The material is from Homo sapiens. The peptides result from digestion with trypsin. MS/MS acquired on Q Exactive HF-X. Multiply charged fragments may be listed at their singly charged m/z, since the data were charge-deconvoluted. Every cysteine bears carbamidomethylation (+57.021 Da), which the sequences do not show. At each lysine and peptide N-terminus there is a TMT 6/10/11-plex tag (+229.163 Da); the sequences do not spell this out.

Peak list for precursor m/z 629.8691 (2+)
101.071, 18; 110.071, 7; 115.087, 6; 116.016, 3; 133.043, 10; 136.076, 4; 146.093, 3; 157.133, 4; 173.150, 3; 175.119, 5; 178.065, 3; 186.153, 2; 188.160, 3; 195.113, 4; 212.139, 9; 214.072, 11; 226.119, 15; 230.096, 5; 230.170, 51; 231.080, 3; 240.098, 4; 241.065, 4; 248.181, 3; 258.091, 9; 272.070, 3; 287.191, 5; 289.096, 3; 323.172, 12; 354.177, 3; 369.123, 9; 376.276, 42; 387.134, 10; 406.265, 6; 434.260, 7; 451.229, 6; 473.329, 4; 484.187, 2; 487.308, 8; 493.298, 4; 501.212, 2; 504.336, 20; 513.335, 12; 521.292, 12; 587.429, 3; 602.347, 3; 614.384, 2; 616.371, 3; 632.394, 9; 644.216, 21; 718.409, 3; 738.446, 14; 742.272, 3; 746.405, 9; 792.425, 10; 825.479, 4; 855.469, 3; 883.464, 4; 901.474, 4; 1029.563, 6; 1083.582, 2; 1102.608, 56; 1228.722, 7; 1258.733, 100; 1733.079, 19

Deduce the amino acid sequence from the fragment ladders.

The uncharged mass of the precursor at m/z 629.8691 (2+) is 1257.724 Da.

Reading from the C-terminal end, the y series starts at water plus a proton (19.018):
y1 376.276: +357.258 = K(+229.16)
y2 513.335: +137.059 = H
y4 738.446: +225.111 = a gap consistent with P + Q
y5 825.479: +87.033 = S
From the last y ion to the whole peptide (MH+): 433.25 = a gap consistent with F + G, after taking off the terminal +229.16

b series (read from the N-terminus; start 1.007, a proton):
b1 287.191: +286.184 = G with the terminal +229.16
b2 434.260: +147.069 = F
b3 521.292: +87.032 = S
b5 746.405: +225.113 = a gap consistent with P + Q
b6 883.464: +137.059 = H
Last b -> MH+ - H2O (whole peptide): 357.26 = K(+229.16)

Sequence with mass gaps: GFS[gap 225.113]HK.

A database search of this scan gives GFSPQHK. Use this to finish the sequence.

The gap of 225.113 is PQ, calculated 225.111.
Whole peptide: calculated 1257.724 Da, measured 1257.724.

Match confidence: 0.95
Assignments: 101.07 (imm Q), 110.07 (imm H), 230.17 (cleaved tag), 287.19 (b1+), 376.28 (y1+), 406.27 (a2+), 434.26 (b2+), 493.30 (a3+), 513.34 (y2+), 521.29 (b3+), 718.41 (a5+), 738.45 (y4+), 746.41 (b5+), 825.48 (y5+), 855.47 (a6+), 883.46 (b6+), 1258.73 (parent+)